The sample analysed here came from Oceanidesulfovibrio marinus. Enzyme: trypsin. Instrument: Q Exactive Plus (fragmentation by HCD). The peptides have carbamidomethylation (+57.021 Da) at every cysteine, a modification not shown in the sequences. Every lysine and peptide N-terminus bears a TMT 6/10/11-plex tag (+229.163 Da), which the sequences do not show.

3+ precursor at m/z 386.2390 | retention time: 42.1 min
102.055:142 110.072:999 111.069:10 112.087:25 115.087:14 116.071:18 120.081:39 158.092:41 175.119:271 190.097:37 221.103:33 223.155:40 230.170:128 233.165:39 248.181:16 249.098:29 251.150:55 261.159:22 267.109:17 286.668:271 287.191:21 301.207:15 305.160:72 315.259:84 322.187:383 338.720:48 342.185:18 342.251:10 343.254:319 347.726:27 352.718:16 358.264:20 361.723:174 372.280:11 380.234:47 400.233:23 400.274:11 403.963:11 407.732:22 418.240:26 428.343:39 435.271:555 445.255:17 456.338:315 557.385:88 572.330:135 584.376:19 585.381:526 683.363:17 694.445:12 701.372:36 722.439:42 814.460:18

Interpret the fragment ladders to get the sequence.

Taking the precursor at m/z 386.2390 with its charge of 3+, we get a neutral mass of 1155.695 Da.

y series | from C-terminus | start H2O + H+ (19.018):
y1 175.119: +156.101 = R
y2 322.187: +147.068 = F
y3 435.271: +113.084 = L/I
y4 572.330: +137.059 = H
y5 701.372: +129.042 = E
y6 814.460: +113.088 = L/I
Taking the last y ion from MH+ leaves 342.24 = L/I with the terminal +229.16

We read the b series from the N-terminus, starting from a proton (1.007):
b1 343.254: +342.247 = L/I with the terminal +229.16
b2 456.338: +113.084 = L/I
b3 585.381: +129.043 = E
b4 722.439: +137.058 = H
Remaining mass between the last b ion and MH+ - H2O: 416.25 = an unread stretch

Answer: the peptide is LLEHLFR, with calculated mass 1155.697 Da. These steps cannot tell L from I.

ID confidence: 99%
Fragment matches:
ion	m/z
immonium H	110.072
y3	435.271
b3	585.381
y2	322.187
b1	343.254
b2	456.338
y4 2+	286.668
y1	175.119
b4 2+	361.723
immonium E	102.055
y4	572.330
cleaved tag	230.170
a3	557.385
a1	315.259
y2-NH3	305.160
internal-HL	251.150
precursor-H2O 3+	380.234
b4	722.439
y1-NH3	158.092
internal-HL-CO	223.155
internal-LF-CO	233.165
a2	428.343
immonium F	120.081
y5	701.372
internal-EH-H2O	249.098
y3-NH3	418.240
immonium R-NH3	112.087
internal-LF	261.159
y6 2+	407.732
y5-H2O 2+	342.185
y6	814.460
internal-EH	267.109
y5-H2O	683.363
b4-H2O 2+	352.718
a4	694.445